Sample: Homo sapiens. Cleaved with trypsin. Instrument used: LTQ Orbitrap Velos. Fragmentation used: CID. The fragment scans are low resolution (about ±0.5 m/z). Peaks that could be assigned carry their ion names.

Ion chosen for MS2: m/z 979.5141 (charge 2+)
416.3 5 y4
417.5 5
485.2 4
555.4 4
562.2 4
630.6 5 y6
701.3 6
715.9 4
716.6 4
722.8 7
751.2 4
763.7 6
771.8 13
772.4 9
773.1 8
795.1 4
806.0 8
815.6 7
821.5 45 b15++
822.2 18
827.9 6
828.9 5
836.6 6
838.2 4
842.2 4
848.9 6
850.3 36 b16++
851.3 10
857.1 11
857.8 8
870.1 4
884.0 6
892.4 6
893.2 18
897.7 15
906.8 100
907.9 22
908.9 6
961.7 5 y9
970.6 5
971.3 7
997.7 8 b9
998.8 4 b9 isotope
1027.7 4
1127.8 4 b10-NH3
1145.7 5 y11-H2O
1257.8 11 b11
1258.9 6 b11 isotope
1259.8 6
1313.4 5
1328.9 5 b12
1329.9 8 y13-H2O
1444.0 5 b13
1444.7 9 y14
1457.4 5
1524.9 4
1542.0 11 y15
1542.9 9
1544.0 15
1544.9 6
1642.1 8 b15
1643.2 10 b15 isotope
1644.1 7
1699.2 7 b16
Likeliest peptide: FRLPPPSSDFLADVVGLQ [0.99]
Bonds covered: 9 of 17 | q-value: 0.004 | Observed mass: 1957.014 Da | Peptide ends: one end was not made by the enzyme